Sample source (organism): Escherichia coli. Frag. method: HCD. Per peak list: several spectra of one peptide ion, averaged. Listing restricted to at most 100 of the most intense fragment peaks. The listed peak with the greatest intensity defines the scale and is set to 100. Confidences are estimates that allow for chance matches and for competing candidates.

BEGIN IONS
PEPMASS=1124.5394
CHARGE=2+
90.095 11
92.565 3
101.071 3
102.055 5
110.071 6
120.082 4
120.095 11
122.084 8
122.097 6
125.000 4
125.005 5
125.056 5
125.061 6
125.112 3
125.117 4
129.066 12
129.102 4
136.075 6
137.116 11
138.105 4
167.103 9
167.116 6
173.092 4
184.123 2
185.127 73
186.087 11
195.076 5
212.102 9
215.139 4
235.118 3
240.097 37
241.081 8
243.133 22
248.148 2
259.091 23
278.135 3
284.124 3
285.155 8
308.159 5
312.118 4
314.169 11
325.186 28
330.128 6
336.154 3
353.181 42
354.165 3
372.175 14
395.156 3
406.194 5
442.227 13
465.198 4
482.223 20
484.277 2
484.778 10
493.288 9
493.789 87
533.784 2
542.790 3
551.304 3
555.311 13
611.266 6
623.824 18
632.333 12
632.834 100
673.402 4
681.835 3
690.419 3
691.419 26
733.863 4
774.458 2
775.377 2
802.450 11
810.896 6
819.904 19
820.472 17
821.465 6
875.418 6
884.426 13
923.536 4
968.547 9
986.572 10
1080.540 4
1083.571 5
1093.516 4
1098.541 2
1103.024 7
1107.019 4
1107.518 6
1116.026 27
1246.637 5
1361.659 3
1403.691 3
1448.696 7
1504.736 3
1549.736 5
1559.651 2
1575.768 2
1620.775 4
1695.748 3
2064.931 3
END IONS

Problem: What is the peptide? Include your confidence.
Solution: QQIEEATSDYDREKLQER(+10.01)
P(correct): 0.99
Alternatives: -

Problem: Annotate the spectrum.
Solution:
- 185.127: y1
- 314.169: y2
- 442.227: y3
- 555.311: y4
- 968.547: y7
- 1083.571: y8
- 1246.637: y9
- 623.824: y9^2+
- 1361.659: y10
- 1448.696: y11
- 1549.736: y12
- 775.377: y12^2+
- 1620.775: y13
- 810.896: y13^2+
- 875.418: y14^2+
- 167.116: y1-18
- 240.097: b2-17
- 353.181: b3-17
- 482.223: b4-17
- 611.266: b5-17
- 101.071: a1
- 1116.026: precursor-17^2+
- 312.118: EEA-18 internal
- 330.128: EEA internal
- 354.165: IEE-18 internal
- 372.175: IEE internal
- 102.055: imm(E)
- 136.075: imm(Y)

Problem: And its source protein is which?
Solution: Chaperonin GroEL (groEL, P0A6F5), residues 351 to 368.

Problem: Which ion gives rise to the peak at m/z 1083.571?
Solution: Identity of m/z 1083.571: y8 - the last 8 residues (DREKLQER), charge 1+.

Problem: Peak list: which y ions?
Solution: y1, y2, y3, y4, y7, y8, y9, y10, y11, y12, y13 and y14.